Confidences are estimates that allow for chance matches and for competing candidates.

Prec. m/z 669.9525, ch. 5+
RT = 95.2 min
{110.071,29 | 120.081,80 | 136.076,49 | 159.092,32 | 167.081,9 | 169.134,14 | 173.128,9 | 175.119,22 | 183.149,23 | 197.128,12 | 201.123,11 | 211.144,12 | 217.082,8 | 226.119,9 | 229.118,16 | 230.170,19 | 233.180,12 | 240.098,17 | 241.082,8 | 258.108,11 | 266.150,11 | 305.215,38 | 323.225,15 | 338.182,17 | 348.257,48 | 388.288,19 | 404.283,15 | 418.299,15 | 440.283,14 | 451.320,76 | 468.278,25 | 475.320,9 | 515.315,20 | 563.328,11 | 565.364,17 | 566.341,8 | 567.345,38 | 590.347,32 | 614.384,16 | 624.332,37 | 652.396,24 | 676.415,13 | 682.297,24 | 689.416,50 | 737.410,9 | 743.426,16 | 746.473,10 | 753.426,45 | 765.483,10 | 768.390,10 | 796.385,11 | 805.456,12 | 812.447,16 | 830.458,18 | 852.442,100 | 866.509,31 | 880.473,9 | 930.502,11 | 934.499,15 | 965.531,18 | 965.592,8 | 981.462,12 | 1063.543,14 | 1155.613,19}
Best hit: (+304.21)-YVWLVYEQEQPLNC(+57.02)DEPILSNK(+304.21)
Confidence in the match: high
Elemental formula: C140[13C]14H235N31[15N]4O45S; Calculated monoisotopic mass: 3344.7248 Da; Error: +0.4 ppm; Share of listed intensity explained: 29%; Bonds covered: 8 of 21; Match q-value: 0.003; Protein's organism: Rattus norvegicus; Stretches of unproven order: V5-I18
Peak identities:
136.076 → imm(Y)
159.092 → imm(W)
305.215 → tag ion
440.283 → a1+
451.320 → y1+
468.278 → b1+
565.364 → y2+
567.345 → b2+
652.396 → y3+
753.426 → b3+
765.483 → y4+
866.509 → b4+

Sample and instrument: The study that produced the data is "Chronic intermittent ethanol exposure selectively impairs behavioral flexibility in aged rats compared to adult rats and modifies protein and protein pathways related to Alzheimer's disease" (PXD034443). This sample is of Rattus norvegicus origin. The sample: material: hippocampus; time: aged (70 weeks old at start); tmt mix: ethanol gavage and water gavage rats; fraction: 17. Digestion enzyme: trypsin. The mass spectrometer was Q Exactive HF.